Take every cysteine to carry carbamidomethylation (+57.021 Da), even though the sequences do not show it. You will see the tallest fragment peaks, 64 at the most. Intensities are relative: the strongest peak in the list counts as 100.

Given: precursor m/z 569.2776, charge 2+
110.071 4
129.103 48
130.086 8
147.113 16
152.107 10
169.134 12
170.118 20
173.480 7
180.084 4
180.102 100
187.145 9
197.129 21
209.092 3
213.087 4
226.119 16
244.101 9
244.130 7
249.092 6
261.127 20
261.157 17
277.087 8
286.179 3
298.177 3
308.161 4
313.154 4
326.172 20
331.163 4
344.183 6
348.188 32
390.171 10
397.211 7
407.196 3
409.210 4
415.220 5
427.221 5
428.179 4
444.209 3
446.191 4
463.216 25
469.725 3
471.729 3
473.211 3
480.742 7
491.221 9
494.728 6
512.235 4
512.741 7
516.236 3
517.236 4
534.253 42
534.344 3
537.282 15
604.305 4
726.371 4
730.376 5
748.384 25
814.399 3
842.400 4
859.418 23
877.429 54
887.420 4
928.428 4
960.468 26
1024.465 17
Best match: IM[Oxidation]EK[hydroxyisobutyryl]ADSNK [0.90]
PTMs: oxidation on M2 and hydroxyisobutyrylation on K4
Elemental formula: C46H80N12O19S
Monoisotopic mass: 1136.5383 Da
Mass error: +2.0 ppm
Share of listed intensity explained: 65%
Cleavages seen: 8 of 8
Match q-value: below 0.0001
Neutral mass: 1136.541 Da
Residues whose order the peaks leave open: none
Labelled peaks:
y1-18: 129.103
y1-17: 130.086
y1: 147.113
b2-64: 197.129
y2-17: 244.130
int. M[Oxidation]E-28: 249.092
b2: 261.127
y2: 261.157
int. M[Oxidation]E: 277.087
int. K[hydroxyisobutyryl]A: 286.179
b3-64: 326.172
y3-17: 331.163
int. EK[hydroxyisobutyryl]: 344.183
y3: 348.188
b3: 390.171
int. EK[hydroxyisobutyryl]A-18: 397.211
int. EK[hydroxyisobutyryl]A: 415.220
y4-17: 446.191
y4: 463.216
int. M[Oxidation]EK[hydroxyisobutyryl]-18: 473.211
int. M[Oxidation]EK[hydroxyisobutyryl]: 491.221
y8^2+: 512.741
y5: 534.253
parent-64^2+: 537.282
b4: 604.305
b6-64: 726.371
y6-18: 730.376
y6: 748.384
y7-18: 859.418
y7: 877.429
y8-64: 960.468
y8: 1024.465

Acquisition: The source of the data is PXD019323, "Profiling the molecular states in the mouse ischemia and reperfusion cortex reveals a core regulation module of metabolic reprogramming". The biological source of the sample is Mus musculus. Peptides were produced with trypsin as the protease. Which instrument and fragmentation? Q Exactive Plus and HCD.